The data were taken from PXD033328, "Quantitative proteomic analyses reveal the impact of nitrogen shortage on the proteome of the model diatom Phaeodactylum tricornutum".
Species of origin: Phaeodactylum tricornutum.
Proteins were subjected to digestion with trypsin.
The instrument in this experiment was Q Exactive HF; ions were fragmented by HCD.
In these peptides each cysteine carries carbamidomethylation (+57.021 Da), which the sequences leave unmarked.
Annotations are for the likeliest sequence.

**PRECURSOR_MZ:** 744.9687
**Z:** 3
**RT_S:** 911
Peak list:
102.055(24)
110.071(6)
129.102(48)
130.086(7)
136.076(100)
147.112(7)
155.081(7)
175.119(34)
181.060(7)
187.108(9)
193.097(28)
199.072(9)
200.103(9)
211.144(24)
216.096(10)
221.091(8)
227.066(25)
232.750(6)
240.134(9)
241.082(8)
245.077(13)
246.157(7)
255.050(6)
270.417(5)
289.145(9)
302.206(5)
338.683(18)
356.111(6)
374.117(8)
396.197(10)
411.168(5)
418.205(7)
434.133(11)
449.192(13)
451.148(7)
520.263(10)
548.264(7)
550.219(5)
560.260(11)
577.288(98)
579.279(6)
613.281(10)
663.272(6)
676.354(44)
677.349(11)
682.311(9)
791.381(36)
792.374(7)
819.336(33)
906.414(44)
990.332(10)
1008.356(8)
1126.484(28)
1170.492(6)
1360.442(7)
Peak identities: 147.112 (y1 +K); 520.263 (y4 +GCR); 577.288 (y5 +G); 289.145 (y5^2); 676.354 (y6 +V); 338.683 (y6^2); 791.381 (y7 +D); 396.197 (y7^2); 906.414 (y8 +D); 1126.484 (y10 +GY); 613.281 (y11^2 +V); 245.077 (b2 +ED); 374.117 (b3 +E); 1008.356 (b8); 129.102 (y1-H2O); 130.086 (y1-NH3); 560.260 (y5-NH3); 227.066 (b2-H2O); 356.111 (b3-H2O); 990.332 (b8-H2O); 102.055 (a1); 193.097 (int(GY-CO)); 221.091 (int(GY)); 451.148 (int(GYDD)); 136.076 (immonium Y)
Top candidate: EDEEKM[+15.9949]DDVGYDDVGGCRK
Match confidence: 0.99
Formula: C88H137N25O39S2 | Theoretical neutral mass: 2231.8947 Da | Explained intensity: 68% | From protein: Cell division cycle protein 48 (hCdc48, B5Y3R0) | Residues: 190-208